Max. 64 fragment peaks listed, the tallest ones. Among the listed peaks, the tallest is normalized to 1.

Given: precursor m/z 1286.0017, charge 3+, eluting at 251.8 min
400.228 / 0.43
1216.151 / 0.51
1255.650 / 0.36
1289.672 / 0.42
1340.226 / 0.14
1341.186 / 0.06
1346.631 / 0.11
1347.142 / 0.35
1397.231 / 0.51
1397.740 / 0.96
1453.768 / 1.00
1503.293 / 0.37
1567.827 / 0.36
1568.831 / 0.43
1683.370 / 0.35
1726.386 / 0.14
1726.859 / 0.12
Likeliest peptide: ALGYSTEEVLNTFYTTNVFHISGEKLSLELVPQR (90%)
Mods: none
Formula: C175H271N43O55
Calculated mass: 3854.9731 Da
Protein match: DNA-directed RNA polymerase subunit beta (rpoB, Q88QP2)
Protein positions: 216-249
Protein's organism: Pseudomonas putida
Measured neutral mass: 3854.983 Da
Marked peaks: y3 +PQR 400.228; y21++ 1216.151; y22++ +F 1289.672; y24++ +NT 1397.231; y25++ +L 1453.768; y26++ +V 1503.293; y27++ +E 1567.827; y30++ +STE 1726.386; y24++ M+1 1397.740

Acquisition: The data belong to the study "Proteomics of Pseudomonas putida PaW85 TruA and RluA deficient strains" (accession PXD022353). The sample comes from Pseudomonas putida KT2440. Recorded for this sample: strain: PaW85 (KT2440 isogenic); material: whole cells; genotype: wild type; medium: M9 glucose + casamino acids; time: mid-log phase. Cleavage enzyme: trypsin. These spectra were measured on LTQ Orbitrap XL.